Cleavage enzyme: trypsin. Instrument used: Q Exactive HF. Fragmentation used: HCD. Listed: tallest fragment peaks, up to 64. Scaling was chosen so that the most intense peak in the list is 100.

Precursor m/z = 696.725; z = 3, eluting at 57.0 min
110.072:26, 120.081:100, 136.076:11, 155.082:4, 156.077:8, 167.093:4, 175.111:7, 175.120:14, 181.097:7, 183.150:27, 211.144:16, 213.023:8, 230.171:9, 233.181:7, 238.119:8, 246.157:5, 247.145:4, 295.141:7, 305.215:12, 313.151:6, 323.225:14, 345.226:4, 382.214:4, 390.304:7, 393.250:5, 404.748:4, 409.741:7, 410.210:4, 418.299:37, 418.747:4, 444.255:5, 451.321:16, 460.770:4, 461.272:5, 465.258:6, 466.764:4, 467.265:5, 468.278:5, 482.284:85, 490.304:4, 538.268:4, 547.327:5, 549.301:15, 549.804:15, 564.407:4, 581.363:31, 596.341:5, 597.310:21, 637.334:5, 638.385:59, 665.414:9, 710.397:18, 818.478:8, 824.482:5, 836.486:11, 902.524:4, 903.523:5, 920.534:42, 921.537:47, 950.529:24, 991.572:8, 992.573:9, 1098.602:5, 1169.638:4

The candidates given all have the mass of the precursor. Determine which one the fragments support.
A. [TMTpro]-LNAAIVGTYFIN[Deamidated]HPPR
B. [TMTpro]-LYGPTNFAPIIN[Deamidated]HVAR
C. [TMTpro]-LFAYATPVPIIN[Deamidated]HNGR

Option B. How many b and y ions does each candidate match? 2 for A, 14 for B and 2 for C.

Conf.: very strong, 99%
Annotation: 110.072 [immonium H]; 120.081 [immonium F]; 136.076 [immonium Y]; 155.082 [int(GP)]; 175.120 [y1]; 183.150 [int(PI-CO)]; 211.144 [int(PI)]; 246.157 [y2]; 295.141 [int(PTN-H2O)]; 305.215 [whole tag]; 313.151 [int(PTN)]; 345.226 [y3]; 390.304 [a1]; 418.299 [b1]; 460.770 [y8++]; 461.272 [y8++ M+1]; 465.258 [y4-NH3]; 482.284 [y4]; 581.363 [b2]; 597.310 [y5]; 638.385 [b3]; 710.397 [y6]; 818.478 [b5-H2O]; 836.486 [b5]; 920.534 [y8]; 921.537 [y8 M+1]; 950.529 [b6]; 991.572 [y9]; 992.573 [y9 M+1]